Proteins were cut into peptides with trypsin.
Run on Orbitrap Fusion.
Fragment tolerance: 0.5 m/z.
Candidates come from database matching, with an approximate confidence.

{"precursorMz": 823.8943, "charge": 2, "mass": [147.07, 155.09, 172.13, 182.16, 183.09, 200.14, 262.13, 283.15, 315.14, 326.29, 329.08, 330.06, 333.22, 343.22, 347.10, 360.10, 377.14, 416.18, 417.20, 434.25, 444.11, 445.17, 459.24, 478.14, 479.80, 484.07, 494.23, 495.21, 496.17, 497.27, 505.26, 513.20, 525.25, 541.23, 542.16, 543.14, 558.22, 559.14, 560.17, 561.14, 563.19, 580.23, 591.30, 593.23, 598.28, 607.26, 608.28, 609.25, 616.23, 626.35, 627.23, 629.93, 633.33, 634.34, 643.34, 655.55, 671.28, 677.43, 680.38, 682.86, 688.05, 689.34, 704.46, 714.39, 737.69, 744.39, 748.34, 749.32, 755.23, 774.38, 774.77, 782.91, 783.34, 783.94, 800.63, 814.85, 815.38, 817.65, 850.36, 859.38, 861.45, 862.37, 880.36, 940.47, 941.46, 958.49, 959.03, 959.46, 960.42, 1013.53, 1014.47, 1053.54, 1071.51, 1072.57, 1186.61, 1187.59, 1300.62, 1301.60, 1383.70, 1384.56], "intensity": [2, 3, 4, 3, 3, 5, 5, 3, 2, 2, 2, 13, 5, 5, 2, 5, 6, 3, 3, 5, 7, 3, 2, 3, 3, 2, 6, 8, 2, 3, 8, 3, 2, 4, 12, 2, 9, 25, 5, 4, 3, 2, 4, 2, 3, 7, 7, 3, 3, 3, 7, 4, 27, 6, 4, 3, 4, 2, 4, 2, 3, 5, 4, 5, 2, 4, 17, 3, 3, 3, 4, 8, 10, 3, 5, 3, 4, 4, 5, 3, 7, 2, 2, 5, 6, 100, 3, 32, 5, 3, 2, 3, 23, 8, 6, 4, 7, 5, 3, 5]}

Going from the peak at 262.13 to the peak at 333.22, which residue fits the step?
The observed gap, 71.09, agrees with the residue mass of alanine (A), 71.04.

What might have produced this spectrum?
QAM[Oxidation]NDLPIDQATASR
Assignment confidence: confident

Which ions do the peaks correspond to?
- a2, 172.13
- b2-H2O, 182.16
- b2, 200.14
- y2, 262.13
- y3-H2O, 315.14
- b3-H2O, 329.08
- b3-NH3, 330.06
- y3, 333.22
- b3, 347.10
- y4-H2O, 416.18
- y4, 434.25
- b4-NH3, 444.11
- y5, 505.26
- b5-H2O, 558.22
- b5-NH3, 559.14
- b5-NH3 13C, 560.17
- y6, 633.33
- y6 13C, 634.34
- b6-H2O, 671.28
- b6, 689.34
- y7, 748.34
- y7 13C, 749.32
- y8, 861.45
- y8 13C, 862.37
- y9-H2O, 940.47
- y9-NH3, 941.46
- y9, 958.49
- b9, 1014.47
- y10-H2O, 1053.54
- y10, 1071.51
- y10 13C, 1072.57
- y11, 1186.61
- y11 13C, 1187.59
- y12, 1300.62
- y12 13C, 1301.60